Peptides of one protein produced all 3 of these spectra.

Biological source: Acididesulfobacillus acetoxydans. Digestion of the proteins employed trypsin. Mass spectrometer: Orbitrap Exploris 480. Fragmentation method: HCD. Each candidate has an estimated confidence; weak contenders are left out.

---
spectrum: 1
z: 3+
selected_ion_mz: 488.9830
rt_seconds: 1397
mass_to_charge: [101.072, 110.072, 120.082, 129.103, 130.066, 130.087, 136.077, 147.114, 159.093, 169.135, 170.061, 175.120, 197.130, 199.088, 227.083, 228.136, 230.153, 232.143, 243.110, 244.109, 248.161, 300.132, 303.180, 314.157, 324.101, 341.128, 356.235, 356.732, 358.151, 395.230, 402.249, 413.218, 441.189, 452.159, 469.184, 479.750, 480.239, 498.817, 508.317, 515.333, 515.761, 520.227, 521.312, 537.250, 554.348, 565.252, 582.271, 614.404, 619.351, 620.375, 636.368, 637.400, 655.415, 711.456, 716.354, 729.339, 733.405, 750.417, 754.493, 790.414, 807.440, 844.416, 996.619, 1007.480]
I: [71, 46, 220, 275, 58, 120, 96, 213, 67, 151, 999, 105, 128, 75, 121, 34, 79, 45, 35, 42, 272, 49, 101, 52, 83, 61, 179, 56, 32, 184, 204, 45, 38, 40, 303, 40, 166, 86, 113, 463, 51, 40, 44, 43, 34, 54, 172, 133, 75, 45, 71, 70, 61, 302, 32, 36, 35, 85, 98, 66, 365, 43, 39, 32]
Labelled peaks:
y1 +R: 175.120
y2 +G: 232.143
y3 +A: 303.180
y4 +V: 402.249
y5 +I: 515.333
y6 +V: 614.404
y7 +P: 711.456
y7^2: 356.235
y10 +VSV: 996.619
y10^2: 498.817
b6: 655.415
b7 +V: 754.493
VAG internal: 228.136
Q immonium: 101.072
Candidates, best first:
* LKQVVSVPVIVAGR: almost certain, 99%

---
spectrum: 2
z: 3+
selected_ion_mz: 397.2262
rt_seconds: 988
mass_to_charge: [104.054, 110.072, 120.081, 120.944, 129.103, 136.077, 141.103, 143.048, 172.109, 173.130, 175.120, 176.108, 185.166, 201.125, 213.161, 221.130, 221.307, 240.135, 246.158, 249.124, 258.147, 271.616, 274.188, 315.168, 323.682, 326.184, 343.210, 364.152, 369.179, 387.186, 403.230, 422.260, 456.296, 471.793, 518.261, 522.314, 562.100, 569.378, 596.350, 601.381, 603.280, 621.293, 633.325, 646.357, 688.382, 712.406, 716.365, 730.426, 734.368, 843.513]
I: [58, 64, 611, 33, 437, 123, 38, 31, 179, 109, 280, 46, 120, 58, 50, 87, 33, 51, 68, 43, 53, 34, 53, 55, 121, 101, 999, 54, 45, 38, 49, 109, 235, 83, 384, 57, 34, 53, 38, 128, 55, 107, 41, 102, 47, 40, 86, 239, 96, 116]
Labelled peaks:
y1 +R: 175.120
y2 +A: 246.158
y3 +P: 343.210
y3^2: 172.109
y4 +L: 456.296
y5 +L: 569.378
b2 +EK: 258.147
b3 +E: 387.186
b5 +YA: 621.293
b6 +L: 734.368
y3-NH3: 326.184
b2-H2O: 240.135
b3-H2O: 369.179
b5-H2O: 603.280
b6-H2O: 716.365
EYA internal: 364.152
Y immonium: 136.077
Candidates, best first:
* EKEYALLPAR: almost certain, 99%

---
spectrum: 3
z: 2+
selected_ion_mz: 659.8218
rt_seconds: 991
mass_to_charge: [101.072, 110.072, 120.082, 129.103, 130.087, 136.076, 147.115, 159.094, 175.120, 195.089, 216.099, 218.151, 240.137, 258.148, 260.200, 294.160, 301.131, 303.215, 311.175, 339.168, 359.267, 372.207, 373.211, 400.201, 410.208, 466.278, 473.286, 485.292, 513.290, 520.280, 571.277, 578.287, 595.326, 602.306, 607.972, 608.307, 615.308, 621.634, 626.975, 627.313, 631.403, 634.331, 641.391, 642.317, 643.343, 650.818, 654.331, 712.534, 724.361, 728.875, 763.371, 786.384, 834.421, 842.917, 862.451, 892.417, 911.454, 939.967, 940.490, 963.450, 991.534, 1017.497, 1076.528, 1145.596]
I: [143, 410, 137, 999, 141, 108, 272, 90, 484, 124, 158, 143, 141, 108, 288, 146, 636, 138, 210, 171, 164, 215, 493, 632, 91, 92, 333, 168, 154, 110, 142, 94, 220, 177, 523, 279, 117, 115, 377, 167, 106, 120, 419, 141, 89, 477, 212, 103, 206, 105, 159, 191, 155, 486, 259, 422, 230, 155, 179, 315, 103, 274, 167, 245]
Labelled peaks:
y1 +K: 147.115
y3 +PE: 373.211
y4 +F: 520.280
y5 +N: 634.331
y6 +E: 763.371
y7 +E: 892.417
y8 +A: 963.450
y9 +L: 1076.528
y1-H2O: 129.103
y1-NH3: 130.087
y2-H2O: 258.148
b4-NH3: 339.168
b5-NH3: 410.208
a1: 101.072
prec-H2O^2: 650.818
F immonium: 120.082
Candidates, best first:
* QGGLAEENFPEK: almost certain, 99%

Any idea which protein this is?
NADH oxidase (DEACI_0915, A0A8S0VW01).

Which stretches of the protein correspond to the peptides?
QGGLAEENFPEK (238-249), LKQVVSVPVIVAGR (302-315), EKEYALLPAR (389-398).

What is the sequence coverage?
The coverage comes to 36 of 665 residues, or 5%.